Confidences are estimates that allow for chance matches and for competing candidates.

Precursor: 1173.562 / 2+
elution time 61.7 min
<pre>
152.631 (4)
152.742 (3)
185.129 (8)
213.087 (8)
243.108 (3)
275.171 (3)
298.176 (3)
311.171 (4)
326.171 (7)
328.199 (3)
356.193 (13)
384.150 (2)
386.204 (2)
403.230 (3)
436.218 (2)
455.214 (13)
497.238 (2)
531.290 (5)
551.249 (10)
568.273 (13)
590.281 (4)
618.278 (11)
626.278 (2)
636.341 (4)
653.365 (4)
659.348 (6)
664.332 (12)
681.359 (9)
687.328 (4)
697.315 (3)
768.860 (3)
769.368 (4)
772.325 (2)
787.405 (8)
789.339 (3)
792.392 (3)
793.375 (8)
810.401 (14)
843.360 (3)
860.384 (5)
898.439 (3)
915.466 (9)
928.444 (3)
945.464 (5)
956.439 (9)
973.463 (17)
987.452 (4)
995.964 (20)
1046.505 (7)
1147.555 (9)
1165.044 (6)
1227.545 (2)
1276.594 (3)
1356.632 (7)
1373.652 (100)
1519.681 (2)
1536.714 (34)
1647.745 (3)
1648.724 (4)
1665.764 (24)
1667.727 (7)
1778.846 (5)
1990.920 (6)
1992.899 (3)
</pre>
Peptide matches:
* LAGNPDIEYPETMQQQQQQK (0.99)
Modified residues: none
Chemical formula: C99H156N28O36S
Calculated mass: 2345.0958 Da
Cleavages seen: 15 of 19
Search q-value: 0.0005
Stretches of unproven order: L1-A2, G3-N4, P5-D6, Q19-K20
Fragment annotation:
- y2, 275.171
- y3, 403.230
- y4, 531.290
- y5, 659.348
- y6, 787.405
- y7, 915.466
- y8, 1046.505
- y9, 1147.555
- y10, 1276.594
- y11, 1373.652
- y11++, 687.328
- y12, 1536.714
- y12++, 768.860
- y13, 1665.764
- y14, 1778.846
- y16, 1990.920
- y16++, 995.964
- b2, 185.129
- b4, 356.193
- b6, 568.273
- b7, 681.359
- b8, 810.401
- b9, 973.463
- y3-NH3, 386.204
- y7-NH3, 898.439
- y11-NH3, 1356.632
- y12-NH3, 1519.681
- y13-H2O, 1647.745
- y13-NH3, 1648.724
- y16-NH3++, 987.452
- b5-NH3, 436.218
- b6-NH3, 551.249
- b7-NH3, 664.332
- b8-H2O, 792.392
- b8-NH3, 793.375
- b9-NH3, 956.439
- a4, 328.199
- a7, 653.365
- a9, 945.464
- prec-NH3++, 1165.044
- internal PD, 213.087
- internal AGN, 243.108
- internal PDI, 326.171
- internal GNPD, 384.150
- internal PDIE, 455.214
- internal PDIEY, 618.278
- y12++ M+1, 769.368

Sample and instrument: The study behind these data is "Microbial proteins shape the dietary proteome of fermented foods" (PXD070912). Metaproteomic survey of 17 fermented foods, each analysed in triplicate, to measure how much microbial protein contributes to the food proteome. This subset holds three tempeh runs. The sample: material: tempeh; extract: SDS lysate, S-Trap tryptic peptides. Cleavage enzyme: trypsin. The measurements used Orbitrap Exploris 480 as the mass spectrometer and HCD for fragmentation.